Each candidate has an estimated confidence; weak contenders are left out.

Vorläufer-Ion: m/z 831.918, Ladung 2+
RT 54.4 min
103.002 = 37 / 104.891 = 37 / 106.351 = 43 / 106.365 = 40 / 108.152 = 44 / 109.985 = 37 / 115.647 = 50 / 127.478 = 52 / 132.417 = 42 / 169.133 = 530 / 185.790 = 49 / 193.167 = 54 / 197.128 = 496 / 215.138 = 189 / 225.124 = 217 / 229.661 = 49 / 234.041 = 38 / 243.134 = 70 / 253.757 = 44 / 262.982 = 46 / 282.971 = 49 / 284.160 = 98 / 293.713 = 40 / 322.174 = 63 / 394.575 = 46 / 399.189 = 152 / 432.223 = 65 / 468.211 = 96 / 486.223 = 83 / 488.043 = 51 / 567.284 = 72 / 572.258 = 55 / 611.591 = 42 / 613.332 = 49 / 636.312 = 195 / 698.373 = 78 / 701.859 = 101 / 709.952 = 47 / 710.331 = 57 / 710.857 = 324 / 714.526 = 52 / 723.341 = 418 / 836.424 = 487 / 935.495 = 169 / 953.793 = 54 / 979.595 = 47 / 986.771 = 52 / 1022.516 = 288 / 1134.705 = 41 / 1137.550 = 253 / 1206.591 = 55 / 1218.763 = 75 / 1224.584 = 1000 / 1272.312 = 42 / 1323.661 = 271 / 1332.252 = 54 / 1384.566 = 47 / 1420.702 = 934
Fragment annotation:
* 432.223 = y3
* 636.312 = y5
* 723.341 = y6
* 836.424 = y7
* 935.495 = y8
* 1022.516 = y9
* 1137.550 = y10
* 1224.584 = y11
* 1323.661 = y12
* 1420.702 = y13
* 710.857 = y13^2
* 243.134 = b2
* 701.859 = y13-18^2
* 225.124 = b2-18
* 322.174 = b3-18
* 710.331 = b7-18
* 215.138 = a2
* 169.133 = PV-28 internal
* 197.128 = PV internal
* 284.160 = PVS internal
* 399.189 = PVSD internal
* 486.223 = PVSDS internal
Candidate peptides:
#1 [Acetyl]-SLPVSDSVLSGFEQR (prob. 99%)
Elemental formula: C72H115N19O26 | Calculated mass: 1661.8261 Da | Protein match: Complement component C8 gamma chain (C8G, P07360) | Location: 154-168 | Observed mass: 1661.821 Da

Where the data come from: Source organism: Homo sapiens. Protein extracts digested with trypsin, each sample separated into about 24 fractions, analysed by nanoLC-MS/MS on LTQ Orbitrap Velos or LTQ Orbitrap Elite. Enzyme used for proteolysis: trypsin. Fragmentation type: HCD.